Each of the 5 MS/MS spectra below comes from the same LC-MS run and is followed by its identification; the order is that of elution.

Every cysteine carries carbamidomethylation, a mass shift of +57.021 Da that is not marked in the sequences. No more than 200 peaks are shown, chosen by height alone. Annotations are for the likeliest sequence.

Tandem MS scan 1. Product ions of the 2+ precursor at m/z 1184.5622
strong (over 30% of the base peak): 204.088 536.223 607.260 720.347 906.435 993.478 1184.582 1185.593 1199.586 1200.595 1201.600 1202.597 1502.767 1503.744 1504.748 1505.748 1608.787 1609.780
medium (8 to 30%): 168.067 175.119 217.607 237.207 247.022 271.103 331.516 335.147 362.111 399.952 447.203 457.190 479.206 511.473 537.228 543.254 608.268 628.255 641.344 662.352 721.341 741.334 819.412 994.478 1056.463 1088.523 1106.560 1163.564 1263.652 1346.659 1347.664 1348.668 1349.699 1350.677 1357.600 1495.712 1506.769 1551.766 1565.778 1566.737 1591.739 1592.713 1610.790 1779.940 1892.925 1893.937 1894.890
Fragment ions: 175.119 [y1]; 335.147 [y2]; 362.111 [b4]; 457.190 [b5-H2O]; 479.206 [y4]; 536.223 [y5]; 537.228 [y5 13C]; 607.260 [y6]; 608.268 [y6 13C]; 628.255 [b8-H2O]; 720.347 [y7]; 741.334 [b9-H2O]; 819.412 [y8]; 906.435 [y9]; 993.478 [y10]; 994.478 [y10 13C]; 1106.560 [y11]; 1349.699 [y13]
Proposed peptide: GSCGIGGGIGGGSSRISSVLAGGSCR isolated at M+2
P(correct): 0.90
Lower-ranked matches: none in contention
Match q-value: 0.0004

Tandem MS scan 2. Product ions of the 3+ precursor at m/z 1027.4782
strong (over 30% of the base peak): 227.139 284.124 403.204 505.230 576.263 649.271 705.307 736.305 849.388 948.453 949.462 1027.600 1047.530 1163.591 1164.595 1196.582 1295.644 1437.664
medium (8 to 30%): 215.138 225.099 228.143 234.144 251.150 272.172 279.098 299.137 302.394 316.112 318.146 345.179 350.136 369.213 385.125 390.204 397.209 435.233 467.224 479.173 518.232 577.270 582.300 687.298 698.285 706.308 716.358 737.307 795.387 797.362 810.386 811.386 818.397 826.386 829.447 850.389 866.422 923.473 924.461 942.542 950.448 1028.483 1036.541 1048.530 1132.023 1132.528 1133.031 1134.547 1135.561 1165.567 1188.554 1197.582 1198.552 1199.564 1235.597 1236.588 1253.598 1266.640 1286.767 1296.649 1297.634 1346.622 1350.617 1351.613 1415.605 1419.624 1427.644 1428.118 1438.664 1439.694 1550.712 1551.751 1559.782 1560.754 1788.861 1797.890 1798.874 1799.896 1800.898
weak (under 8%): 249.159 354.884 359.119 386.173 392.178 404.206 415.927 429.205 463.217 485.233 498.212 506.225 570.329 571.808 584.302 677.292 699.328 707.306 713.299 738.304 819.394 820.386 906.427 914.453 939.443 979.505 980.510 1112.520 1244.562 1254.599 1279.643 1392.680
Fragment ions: 227.139 [b2]; 228.143 [b2 13C]; 251.150 [internal-HI]; 279.098 [internal-YD]; 316.112 [internal-DAE]; 350.136 [internal-YDA]; 386.173 [y3-NH3]; 390.204 [b3]; 403.204 [y3]; 404.206 [y3 13C]; 463.217 [internal-LYDA]; 479.173 [internal-YDAE]; 498.212 [internal-MQTH]; 505.230 [b4]; 518.232 [y4]; 576.263 [b5]; 577.270 [b5 13C]; 649.271 [y5]; 687.298 [b6-H2O]; 705.307 [b6]; 706.308 [b6 13C]; 707.306 [b6 13C2]; 736.305 [y6]; 737.307 [y6 13C]; 818.397 [b7]; 819.394 [b7 13C]; 849.388 [y7]; 850.389 [y7 13C]; 948.453 [y8]; 949.462 [y8 13C]; 950.448 [y17-NH3 2+]; 1047.530 [y9]; 1048.530 [y9 13C]; 1132.023 [y20 2+]; 1132.528 [y20 2+ 13C]; 1133.031 [y20 2+ 13C2]; 1134.547 [y10]; 1188.554 [y21 2+]; 1235.597 [y11]; 1244.562 [y22-NH3 2+]; 1350.617 [y12]; 1351.613 [y12 13C]; 1419.624 [y13-H2O]; 1427.644 [y25 2+]; 1437.664 [y13]; 1438.664 [y13 13C]; 1788.861 [y16]
Proposed peptide: (ac)-ALYDAELSQMQTHISDTSVVLSMDNNR
P(correct): 0.90
Lower-ranked matches: none in contention
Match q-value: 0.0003

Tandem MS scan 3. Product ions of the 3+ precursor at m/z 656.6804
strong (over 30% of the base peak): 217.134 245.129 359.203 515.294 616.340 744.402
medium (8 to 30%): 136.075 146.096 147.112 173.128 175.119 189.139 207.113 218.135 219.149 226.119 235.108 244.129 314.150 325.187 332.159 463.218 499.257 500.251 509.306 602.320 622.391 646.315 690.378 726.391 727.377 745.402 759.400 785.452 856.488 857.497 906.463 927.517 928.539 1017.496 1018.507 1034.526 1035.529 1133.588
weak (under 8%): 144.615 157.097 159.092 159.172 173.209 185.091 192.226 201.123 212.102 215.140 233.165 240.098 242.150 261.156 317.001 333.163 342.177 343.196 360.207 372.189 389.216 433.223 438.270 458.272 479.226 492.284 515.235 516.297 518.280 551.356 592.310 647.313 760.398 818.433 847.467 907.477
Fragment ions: 146.096 [a1]; 147.112 [y1]; 217.134 [a2]; 218.135 [a2 13C]; 244.129 [y2-NH3]; 245.129 [b2]; 261.156 [y2]; 314.150 [b3-H2O]; 332.159 [b3]; 333.163 [b3 13C]; 343.196 [internal-DKV]; 372.189 [y3-NH3]; 389.216 [y3]; 463.218 [internal-SFID]; 479.226 [b4]; 500.251 [y4-NH3]; 592.310 [b5]; 646.315 [y5]; 647.313 [y5 13C]; 726.391 [b12 2+]; 759.400 [y6]; 760.398 [y6 13C]; 906.463 [y7]; 1017.496 [y8-NH3]; 1018.507 [y8-NH3 13C]; 1034.526 [y8]; 1035.529 [y8 13C]; 1133.588 [y9]
Proposed peptide: (+26)-FASFIDKVQFLEQQNK
P(correct): 0.85
Lower-ranked matches: none of these 0.15
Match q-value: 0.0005; Source protein: Keratin, type II cytoskeletal 4 (KRT4, P19013); Species: Homo sapiens

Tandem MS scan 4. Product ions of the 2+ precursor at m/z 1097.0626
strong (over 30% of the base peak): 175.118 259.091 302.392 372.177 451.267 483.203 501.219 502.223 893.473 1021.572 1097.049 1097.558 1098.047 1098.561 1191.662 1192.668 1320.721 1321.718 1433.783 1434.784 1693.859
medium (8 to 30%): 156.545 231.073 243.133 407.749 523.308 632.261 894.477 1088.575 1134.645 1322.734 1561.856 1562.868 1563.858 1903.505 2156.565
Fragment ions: 175.118 [y1]; 243.133 [internal-LE]; 259.091 [b2]; 372.177 [b3]; 451.267 [y3]; 483.203 [b4-H2O]; 501.219 [b4]; 502.223 [b4 13C]; 632.261 [b5]; 893.473 [y7]; 894.477 [y7 13C]; 1021.572 [y8]; 1134.645 [y9]; 1191.662 [y10]; 1192.668 [y10 13C]; 1320.721 [y11]; 1321.718 [y11 13C]; 1433.783 [y12]; 1434.784 [y12 13C]; 1561.856 [y13]; 1562.868 [y13 13C]; 1563.858 [y13 13C2]
Proposed peptide: (ac)-TDLEMQIEGLKEELAYLR
P(correct): 0.85
Lower-ranked matches: none of these 0.15
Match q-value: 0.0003; Source protein: Keratin, type I cytoskeletal 16 (KRT16, P08779); Species: Homo sapiens

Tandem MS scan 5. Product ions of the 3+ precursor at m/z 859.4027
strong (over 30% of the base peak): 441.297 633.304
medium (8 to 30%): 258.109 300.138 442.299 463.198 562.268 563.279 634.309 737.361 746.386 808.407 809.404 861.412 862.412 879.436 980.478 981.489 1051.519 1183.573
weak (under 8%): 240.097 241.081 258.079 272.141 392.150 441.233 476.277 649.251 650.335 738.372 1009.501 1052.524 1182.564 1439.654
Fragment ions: 240.097 [internal-EQ-H2O]; 258.109 [internal-EQ]; 272.141 [a2]; 300.138 [b2]; 463.198 [b3]; 476.277 [y4]; 562.268 [b4]; 633.304 [b5]; 634.309 [b5 13C]; 650.335 [y6]; 737.361 [y7]; 746.386 [b6]; 808.407 [y8]; 809.404 [y8 13C]; 861.412 [b7]; 862.412 [b7 13C]; 879.436 [y9]; 980.478 [y10]; 981.489 [y10 13C]; 1051.519 [y11]; 1052.524 [y11 13C]; 1182.564 [y12]; 1439.654 [y14]
Proposed peptide: (+26)-LCYVALDFEQEMATAASSSSLEK
P(correct): 0.90
Lower-ranked matches: none in contention
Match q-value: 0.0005

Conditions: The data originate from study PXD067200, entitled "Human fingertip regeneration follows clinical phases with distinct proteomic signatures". The specimen is from Homo sapiens. Conditions of this sample: material: wound fluid; clinical group: fingertip amputation wound; treatment: silicone finger cap. Proteins were digested with trypsin. Spectrometer: Q Exactive HF.